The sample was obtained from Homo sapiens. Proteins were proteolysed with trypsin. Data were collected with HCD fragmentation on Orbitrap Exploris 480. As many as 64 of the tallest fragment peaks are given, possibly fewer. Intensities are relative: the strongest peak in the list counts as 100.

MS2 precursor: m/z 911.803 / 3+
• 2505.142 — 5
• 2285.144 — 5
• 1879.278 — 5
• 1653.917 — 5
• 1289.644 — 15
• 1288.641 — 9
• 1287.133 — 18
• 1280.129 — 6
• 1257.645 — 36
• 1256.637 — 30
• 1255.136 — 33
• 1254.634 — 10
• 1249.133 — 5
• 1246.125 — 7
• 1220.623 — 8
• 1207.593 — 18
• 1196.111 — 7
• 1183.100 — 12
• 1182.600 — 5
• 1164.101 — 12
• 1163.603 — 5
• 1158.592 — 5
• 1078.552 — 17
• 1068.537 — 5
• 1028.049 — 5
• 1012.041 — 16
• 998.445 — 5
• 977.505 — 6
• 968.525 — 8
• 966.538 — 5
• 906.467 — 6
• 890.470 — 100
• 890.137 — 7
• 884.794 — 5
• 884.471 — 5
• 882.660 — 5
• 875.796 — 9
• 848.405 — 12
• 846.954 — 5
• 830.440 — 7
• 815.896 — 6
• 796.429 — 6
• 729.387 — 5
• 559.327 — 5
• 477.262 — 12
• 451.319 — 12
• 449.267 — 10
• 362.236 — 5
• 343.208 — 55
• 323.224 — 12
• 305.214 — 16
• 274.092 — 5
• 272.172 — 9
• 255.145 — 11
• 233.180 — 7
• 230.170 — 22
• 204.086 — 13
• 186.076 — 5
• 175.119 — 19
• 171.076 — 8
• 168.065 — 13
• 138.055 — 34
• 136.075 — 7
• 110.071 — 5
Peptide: (tmtpro)-GDM(ox)SSNPAK(tmtpro)E(me)TFTTGLDAPR, probability 0.50; alternatively none of these, probability 0.50
Neutral mass: 2732.387 Da
Explained peaks:
890.470,prec-64(3+)
343.208,y3
175.119,y1
1078.552,y10
305.214,whole tag
1012.041,y16(2+)
477.262,b2
848.405,b6-64
255.145,y2-17
449.267,a2
272.172,y2
968.525,y15(2+)
1196.111,b17(2+)
830.440,y8
977.505,y9
1653.917,y12
362.236,b1
729.387,y7